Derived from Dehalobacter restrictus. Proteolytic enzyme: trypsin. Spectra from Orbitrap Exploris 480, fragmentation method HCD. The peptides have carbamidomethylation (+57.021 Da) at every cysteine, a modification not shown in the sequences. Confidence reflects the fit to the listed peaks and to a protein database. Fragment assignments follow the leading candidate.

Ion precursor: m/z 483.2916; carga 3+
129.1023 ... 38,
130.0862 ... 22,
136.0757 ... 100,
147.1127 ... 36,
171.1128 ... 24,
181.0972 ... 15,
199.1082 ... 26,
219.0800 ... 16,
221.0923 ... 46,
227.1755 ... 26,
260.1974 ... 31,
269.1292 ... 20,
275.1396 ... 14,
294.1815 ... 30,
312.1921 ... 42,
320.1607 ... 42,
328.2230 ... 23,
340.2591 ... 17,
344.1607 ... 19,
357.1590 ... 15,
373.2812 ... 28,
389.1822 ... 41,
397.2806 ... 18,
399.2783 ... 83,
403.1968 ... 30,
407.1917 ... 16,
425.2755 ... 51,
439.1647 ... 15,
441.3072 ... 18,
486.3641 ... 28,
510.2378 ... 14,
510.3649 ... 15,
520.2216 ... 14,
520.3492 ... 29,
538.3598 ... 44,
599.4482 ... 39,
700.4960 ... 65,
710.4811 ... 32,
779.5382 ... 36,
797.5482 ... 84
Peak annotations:
y1 +K: 147.1127
y2 +I: 260.1974
y3 +L: 373.2812
y4 +L: 486.3641
y5 +L: 599.4482
y6 +T: 700.4960
y7 +P: 797.5482
y7++: 399.2783
b2 +YG: 221.0923
b3 +V: 320.1607
y1-H2O: 129.1023
y1-NH3: 130.0862
y7-H2O: 779.5382
b5-H2O: 520.2216
PT-CO internal: 171.1128
PT-H2O internal: 181.0972
PT internal: 199.1082
MS internal: 219.0800
LL internal: 227.1755
IPT-H2O internal: 294.1815
IPT internal: 312.1921
TLL internal: 328.2230
LLL internal: 340.2591
IPTL internal: 425.2755
TLLL internal: 441.3072
PTLLL internal: 538.3598
imm Y: 136.0757
Best candidate: YGVMSIPTLLLIK [99%]
Modified residues: none
Formula: C69H118N14O17S
Theoretical neutral mass: 1446.8520 Da
Precursor error: +0.7 ppm
Matched intensity: 79%
Bond coverage: 9 of 12
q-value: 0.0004
Neutral mass: 1446.853 Da
Residues the ladder does not order: Y1-G2, M4-I6